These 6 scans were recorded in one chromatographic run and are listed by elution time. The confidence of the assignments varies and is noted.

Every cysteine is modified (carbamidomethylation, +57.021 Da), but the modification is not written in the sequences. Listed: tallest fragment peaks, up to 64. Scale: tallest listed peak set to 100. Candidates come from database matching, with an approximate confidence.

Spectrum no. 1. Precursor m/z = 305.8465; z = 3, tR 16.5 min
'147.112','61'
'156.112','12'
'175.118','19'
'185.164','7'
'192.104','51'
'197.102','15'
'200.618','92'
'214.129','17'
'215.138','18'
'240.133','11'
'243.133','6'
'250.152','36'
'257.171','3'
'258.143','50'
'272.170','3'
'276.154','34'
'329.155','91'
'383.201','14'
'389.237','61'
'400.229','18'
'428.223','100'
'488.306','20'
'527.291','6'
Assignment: GRN(deam)VVLEK (prob. 99%)
Labelled peaks:
y1 147.112
b2-NH3 197.102
b2 214.129
internal LE-CO 215.138
internal LE 243.133
y2-H2O 258.143
y2 276.154
b3 329.155
y3 389.237
a4 400.229
b4 428.223
y4 488.306
b5 527.291

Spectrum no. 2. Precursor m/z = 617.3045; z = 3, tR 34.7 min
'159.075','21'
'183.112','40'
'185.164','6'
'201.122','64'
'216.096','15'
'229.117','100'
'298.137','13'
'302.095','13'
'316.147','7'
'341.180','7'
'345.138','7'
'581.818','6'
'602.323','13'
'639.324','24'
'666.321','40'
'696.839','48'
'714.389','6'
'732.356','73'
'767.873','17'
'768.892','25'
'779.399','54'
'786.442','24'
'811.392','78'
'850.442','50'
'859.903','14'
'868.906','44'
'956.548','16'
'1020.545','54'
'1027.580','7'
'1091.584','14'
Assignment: VEVEVEGIGSFSN(deam)PVMR (prob. 30%) / LDMARDM(ox)RDQAALEAK (prob. 10%)
Labelled peaks, taking the likeliest candidate:
a2 201.122
b2 229.117
y15++ 811.392

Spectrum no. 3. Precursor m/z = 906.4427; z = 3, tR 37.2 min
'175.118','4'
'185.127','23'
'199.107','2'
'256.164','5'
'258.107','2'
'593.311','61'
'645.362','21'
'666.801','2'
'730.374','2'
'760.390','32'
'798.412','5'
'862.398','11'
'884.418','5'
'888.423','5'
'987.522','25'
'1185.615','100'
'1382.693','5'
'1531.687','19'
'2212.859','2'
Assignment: LAAACVRAENEIAGAPTGGM(ox)DQAASLR isolated at M+1 (prob. 30%) / LAAACVRAENEIAGAP(ox)TGGMDQAASLR isolated at M+1 (prob. 25%)
The site of the modification is ambiguous.
Labelled peaks, taking the likeliest candidate:
y1 175.118
b2 185.127
b3 256.164
y6 645.362
y7 760.390

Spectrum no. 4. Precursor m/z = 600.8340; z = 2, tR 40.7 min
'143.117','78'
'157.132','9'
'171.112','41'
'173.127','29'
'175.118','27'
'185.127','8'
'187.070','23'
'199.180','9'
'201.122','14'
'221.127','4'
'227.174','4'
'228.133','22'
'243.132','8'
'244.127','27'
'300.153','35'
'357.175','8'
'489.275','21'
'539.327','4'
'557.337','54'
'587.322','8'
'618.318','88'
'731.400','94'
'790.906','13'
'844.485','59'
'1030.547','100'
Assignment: AVGELIQ(deam)SQVR (prob. 98%)
Labelled peaks:
a2 143.117
b2 171.112
y1 175.118
internal GE 187.070
internal LI-CO 199.180
internal LI 227.174
b3 228.133
internal EL 243.132
internal GEL 300.153
b4 357.175
y4 489.275
y5 618.318
y6 731.400
y7 844.485
y9 1030.547

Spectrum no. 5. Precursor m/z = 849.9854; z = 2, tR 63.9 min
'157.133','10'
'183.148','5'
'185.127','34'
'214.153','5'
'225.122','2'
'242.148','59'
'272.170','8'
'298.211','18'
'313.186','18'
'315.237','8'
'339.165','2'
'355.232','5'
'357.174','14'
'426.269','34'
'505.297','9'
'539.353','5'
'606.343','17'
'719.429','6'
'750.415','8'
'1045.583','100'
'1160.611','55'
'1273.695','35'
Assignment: LALQLGAGPGDVVVHPR (prob. 90%)
Labelled peaks:
a2 157.133
b2 185.127
internal LQ-CO 214.153
internal LQ 242.148
y2 272.170
b3 298.211
internal ALQ 313.186
internal LQL 355.232
b4 426.269
b5 539.353
y12 1160.611
y13 1273.695

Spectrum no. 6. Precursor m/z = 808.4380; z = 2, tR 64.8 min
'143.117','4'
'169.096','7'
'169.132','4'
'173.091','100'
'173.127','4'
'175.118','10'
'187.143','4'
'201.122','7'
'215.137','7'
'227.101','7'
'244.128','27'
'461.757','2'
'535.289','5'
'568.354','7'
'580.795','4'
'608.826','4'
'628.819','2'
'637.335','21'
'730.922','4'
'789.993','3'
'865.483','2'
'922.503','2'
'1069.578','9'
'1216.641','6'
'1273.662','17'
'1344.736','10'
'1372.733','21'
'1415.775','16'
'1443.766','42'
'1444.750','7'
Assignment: LRAINPEAGFFGVAPG (prob. 99%)
Labelled peaks:
internal AP 169.096
y2 173.091
internal PE 227.101
y3 244.128
b9++ 461.757
b10++ 535.289
b5 568.354
b11++ 608.826
b12-NH3++ 628.819
b12++ 637.335
b8 865.483
b9 922.503
b10 1069.578
b11 1216.641
b12 1273.662
a13 1344.736
b13 1372.733
a14 1415.775
b14 1443.766

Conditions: Ancient dental calculus from individuals of the western Eurasian steppe, from the Eneolithic to the Late Bronze Age, was analysed by shotgun palaeoproteomics. The aim was to detect dietary milk proteins and their animal source, and to test whether dairying began at the start of the Early Bronze Age. Each run is one individual's calculus extract. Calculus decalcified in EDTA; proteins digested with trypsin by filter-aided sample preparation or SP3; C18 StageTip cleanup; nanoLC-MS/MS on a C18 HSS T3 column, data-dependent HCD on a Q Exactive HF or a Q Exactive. Recorded for this sample: organism: Homo sapiens; material: dental calculus (ancient). Digested with trypsin. Spectrometer: Q Exactive HF.